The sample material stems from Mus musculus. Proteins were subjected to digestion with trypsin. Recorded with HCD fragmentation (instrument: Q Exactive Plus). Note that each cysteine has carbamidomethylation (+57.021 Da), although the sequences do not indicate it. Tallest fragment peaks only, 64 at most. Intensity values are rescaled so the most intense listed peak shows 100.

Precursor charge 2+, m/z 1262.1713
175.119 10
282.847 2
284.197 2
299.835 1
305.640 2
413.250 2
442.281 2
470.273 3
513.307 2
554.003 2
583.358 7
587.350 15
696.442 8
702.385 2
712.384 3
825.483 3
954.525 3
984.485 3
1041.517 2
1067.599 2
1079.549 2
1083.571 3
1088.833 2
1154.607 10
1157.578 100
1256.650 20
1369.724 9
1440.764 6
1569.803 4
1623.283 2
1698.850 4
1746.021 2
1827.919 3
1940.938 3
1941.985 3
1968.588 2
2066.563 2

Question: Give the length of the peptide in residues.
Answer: Peptide length = 23 residues.

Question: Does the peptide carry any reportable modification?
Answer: No modifications to list.

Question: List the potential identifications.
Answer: GLLWLLEEEALVPGATEDALLDR
P(correct): 0.99

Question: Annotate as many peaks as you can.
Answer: 175.119 -> y(1), 587.350 -> y(5), 702.385 -> y(6), 1157.578 -> y(11), 1256.650 -> y(12), 1369.724 -> y(13), 1440.764 -> y(14), 1569.803 -> y(15), 1698.850 -> y(16), 284.197 -> b(3), 470.273 -> b(4), 583.358 -> b(5), 696.442 -> b(6), 825.483 -> b(7), 954.525 -> b(8), 1083.571 -> b(9), 1154.607 -> b(10), 442.281 -> a(4)